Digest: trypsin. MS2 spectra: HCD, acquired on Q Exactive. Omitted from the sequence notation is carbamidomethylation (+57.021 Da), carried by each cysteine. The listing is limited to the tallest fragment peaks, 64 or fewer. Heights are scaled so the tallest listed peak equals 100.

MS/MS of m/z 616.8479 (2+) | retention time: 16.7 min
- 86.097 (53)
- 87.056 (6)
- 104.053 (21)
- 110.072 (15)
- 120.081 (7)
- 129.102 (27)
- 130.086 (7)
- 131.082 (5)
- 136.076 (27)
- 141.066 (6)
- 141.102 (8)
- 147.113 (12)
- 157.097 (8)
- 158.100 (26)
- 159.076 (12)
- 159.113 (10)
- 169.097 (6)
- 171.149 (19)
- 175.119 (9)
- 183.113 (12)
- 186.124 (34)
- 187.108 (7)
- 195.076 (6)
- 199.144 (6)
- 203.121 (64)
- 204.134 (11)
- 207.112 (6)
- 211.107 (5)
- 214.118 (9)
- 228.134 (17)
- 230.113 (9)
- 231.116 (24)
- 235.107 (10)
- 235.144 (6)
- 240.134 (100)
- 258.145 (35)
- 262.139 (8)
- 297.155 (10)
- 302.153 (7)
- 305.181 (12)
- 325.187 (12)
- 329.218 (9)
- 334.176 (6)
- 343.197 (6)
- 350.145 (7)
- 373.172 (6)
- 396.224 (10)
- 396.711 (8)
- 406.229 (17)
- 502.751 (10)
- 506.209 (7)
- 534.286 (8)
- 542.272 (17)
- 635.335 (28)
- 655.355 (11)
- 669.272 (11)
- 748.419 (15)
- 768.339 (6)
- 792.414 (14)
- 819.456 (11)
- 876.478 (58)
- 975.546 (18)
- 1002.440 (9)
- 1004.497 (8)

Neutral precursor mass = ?
1231.681 Da, where the mass equals 2 times (m/z − 1.00728).

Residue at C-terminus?
Lysine, symbol K.

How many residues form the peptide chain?
13 residues in total.

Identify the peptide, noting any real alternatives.
ASVVGAITQTTGK
Assignment confidence: near certain
Lower-ranked matches: none in contention

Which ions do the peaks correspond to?
m/z 86.097: L/I immonium
m/z 129.102: y1-H2O
m/z 130.086: y1-NH3
m/z 131.082: a2
m/z 141.066: b2-H2O
m/z 147.113: y1
m/z 157.097: internal VG
m/z 159.076: b2
m/z 171.149: internal VV-CO
m/z 186.124: y2-H2O
m/z 187.108: y2-NH3
m/z 199.144: internal VV
m/z 204.134: y2
m/z 228.134: internal VGA
m/z 230.113: internal TQ
m/z 240.134: b3-H2O
m/z 258.145: b3
m/z 305.181: y3
m/z 325.187: internal ITQ-H2O
m/z 343.197: internal ITQ
m/z 396.224: b5-H2O
m/z 406.229: y4
m/z 534.286: y5
m/z 635.335: y6
m/z 748.419: y7
m/z 819.456: y8
m/z 876.478: y9
m/z 975.546: y10

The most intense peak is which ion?
You are looking at b3-H2O at m/z 240.134, which corresponds to the first 3 residues (ASV), charge 1+ after loss of water.

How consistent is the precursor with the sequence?
The theoretical value, m/z 616.8459, yields a relative error of +3.3 ppm.

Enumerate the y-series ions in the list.
y1, y2, y3, y4, y5, y6, y7, y8, y9 and y10.

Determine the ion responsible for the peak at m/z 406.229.
The annotation at m/z 406.229 is y4, which stands for the last 4 residues (TTGK), charge 1+.